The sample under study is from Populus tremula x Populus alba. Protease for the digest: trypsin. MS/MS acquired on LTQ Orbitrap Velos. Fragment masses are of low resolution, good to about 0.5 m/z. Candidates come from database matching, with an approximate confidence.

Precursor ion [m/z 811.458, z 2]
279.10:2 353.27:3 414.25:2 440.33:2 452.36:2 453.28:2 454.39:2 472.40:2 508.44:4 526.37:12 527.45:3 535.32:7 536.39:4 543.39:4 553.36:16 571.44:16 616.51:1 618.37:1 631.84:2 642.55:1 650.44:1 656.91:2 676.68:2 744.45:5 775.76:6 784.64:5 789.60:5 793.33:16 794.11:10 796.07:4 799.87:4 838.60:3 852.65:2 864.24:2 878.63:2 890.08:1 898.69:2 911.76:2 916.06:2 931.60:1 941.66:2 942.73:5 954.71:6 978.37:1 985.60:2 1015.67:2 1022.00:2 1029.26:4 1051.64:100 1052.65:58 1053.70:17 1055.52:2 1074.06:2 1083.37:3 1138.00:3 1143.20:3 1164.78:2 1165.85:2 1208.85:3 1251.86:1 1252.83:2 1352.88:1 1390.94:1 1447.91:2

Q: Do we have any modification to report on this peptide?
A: Yes; carbamidomethylation on C11.

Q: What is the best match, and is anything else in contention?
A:
1. LGVTSLPPLGC[Carbamidomethyl]LPAAR | 99%

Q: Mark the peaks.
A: y10+ 1051.64, y10+ iso1 1052.65, b6+ 571.44, b6-H2O+ 553.36, y10++ 526.37, y9+ 954.71, y7+ 744.45, a6+ 543.39, y5+ 527.45, b4-H2O+ 353.27, b12+ 1208.85, y4+ 414.25, y11+ 1164.78, b5-H2O+ 440.33, b9+ 878.63, y11+ iso1 1165.85, b15+ 1447.91

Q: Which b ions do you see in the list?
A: b6, b9, b12 and b15.